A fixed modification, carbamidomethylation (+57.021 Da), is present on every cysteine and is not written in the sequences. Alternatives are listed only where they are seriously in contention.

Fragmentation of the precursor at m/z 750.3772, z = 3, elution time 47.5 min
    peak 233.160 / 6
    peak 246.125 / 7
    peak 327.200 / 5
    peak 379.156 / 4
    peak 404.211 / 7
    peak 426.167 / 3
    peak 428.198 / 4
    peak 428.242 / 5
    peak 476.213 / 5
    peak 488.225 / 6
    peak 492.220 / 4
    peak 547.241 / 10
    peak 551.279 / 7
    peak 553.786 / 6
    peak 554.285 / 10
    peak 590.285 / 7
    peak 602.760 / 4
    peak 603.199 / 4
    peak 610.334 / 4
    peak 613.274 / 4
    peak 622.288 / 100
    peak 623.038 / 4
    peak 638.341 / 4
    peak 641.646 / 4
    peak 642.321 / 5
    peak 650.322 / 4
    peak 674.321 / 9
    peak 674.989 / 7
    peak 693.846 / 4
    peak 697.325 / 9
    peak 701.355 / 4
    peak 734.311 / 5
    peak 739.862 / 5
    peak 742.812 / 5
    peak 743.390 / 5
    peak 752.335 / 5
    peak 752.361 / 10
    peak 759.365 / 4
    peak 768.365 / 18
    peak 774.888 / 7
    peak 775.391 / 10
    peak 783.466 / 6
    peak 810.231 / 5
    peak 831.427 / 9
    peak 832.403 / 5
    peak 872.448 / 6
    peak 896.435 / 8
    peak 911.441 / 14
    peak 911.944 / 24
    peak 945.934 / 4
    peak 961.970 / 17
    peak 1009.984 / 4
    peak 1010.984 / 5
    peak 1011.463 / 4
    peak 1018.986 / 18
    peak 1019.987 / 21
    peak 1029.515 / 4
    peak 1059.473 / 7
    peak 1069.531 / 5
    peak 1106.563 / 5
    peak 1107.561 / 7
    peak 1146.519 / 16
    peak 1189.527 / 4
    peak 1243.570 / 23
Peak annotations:
b(3): 327.20
y(3): 404.21
b(4): 428.24
internal AFEQ: 476.21
y(4): 551.28
y(9)++: 553.79
y(10)++: 610.33
y(16)+++: 641.65
b(6): 701.36
y(6): 759.37
y(13)++: 774.89
y(13)++ isotope: 775.39
y(14)++: 831.43
y(7): 872.45
y(15)++: 911.44
y(15)++ isotope: 911.94
y(16)++: 961.97
y(17)-H2O++: 1009.98
y(17)++: 1018.99
y(9): 1106.56
Candidate peptides:
  LVNTCLAEELPHIHAFEQK [99%]
Modified residues: only the fixed ones
Error: -9.4 ppm
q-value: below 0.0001
Precursor neutral mass: 2248.110 Da

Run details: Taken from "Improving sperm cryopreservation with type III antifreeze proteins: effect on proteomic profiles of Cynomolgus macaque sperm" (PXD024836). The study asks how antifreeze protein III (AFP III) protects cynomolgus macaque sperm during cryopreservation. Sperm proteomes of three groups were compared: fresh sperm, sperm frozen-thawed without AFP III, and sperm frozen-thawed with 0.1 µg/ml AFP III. Sample conditions: organism: Macaca fascicularis; material: sperm. Protein cleavage by trypsin. Which instrument? timsTOF Pro.